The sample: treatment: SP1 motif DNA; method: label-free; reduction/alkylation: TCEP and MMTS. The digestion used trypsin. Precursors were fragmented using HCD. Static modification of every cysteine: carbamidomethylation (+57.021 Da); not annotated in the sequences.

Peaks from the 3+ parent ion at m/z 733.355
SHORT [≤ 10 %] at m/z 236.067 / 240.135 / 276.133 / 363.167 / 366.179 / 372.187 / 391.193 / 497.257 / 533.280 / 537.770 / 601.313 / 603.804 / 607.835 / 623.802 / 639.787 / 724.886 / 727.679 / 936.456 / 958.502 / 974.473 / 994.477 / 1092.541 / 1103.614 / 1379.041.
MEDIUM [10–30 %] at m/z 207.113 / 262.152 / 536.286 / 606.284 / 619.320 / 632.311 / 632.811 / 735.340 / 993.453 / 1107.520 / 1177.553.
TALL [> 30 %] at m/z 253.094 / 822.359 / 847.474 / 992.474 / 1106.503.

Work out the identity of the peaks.
262.152 [y_2 +SR], 391.193 [y_3 +E], 606.284 [y_5 +SQ], 735.340 [y_6 +E], 822.359 [y_7 +S], 992.474 [y_9 +GL], 1106.503 [y_10 +N], 1177.553 [y_11 +A], 253.094 [b_2 +DH], 366.179 [b_3 +L], 1092.541 [b_10], 603.804 [b_11++ +N], 632.311 [b_12++ +G], 974.473 [y_9-H2O], 537.770 [b_10-H2O++], 623.802 [b_12-NH3++], 727.679 [prec-NH3+++], 372.187 [internal-KNE], 632.811 [b_12++ M+1]

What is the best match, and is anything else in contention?
DHLNKNEGLANGLSESQESR (confidence 99%)

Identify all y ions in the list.
y2, y3, y5, y6, y7, y9, y10 and y11.

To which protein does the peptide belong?
Zinc finger protein 608 (ZNF608, Q9ULD9), residues 856 to 875.

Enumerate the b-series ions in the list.
b2, b3, b10, b11 and b12.